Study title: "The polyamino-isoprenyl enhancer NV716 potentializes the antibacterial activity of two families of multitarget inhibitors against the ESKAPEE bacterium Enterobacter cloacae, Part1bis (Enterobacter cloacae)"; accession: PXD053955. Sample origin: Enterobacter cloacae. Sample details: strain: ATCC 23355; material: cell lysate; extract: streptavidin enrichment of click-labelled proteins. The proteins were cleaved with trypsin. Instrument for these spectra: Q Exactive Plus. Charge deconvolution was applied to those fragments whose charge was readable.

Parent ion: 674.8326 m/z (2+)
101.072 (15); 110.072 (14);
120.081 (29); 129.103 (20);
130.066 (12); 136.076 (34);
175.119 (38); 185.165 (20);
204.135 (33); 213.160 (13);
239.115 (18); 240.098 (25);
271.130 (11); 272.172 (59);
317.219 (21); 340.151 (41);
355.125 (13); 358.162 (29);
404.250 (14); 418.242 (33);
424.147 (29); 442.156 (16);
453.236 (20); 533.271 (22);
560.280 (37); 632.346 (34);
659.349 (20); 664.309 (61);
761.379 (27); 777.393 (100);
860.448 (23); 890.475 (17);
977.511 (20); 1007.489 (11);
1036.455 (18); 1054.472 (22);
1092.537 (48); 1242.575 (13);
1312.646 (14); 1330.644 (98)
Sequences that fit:
  QQDSIIMDAATR (99%)
Modifications: none | Calculated monoisotopic mass: 1347.6453 Da | Explained intensity: 37% | Bonds covered: 8 of 11 | Order not fixed by the main ion series: A9-T11
Fragment assignments: a1 (101.072); y1 (175.119); b2-H2O (239.115); b2-NH3 (240.098); b3-NH3 (355.125); y4 (418.242); b4-NH3 (442.156); y5 (533.271); y6 (664.309); y7 (777.393); y8 (890.475); y9 (977.511); y10 (1092.537)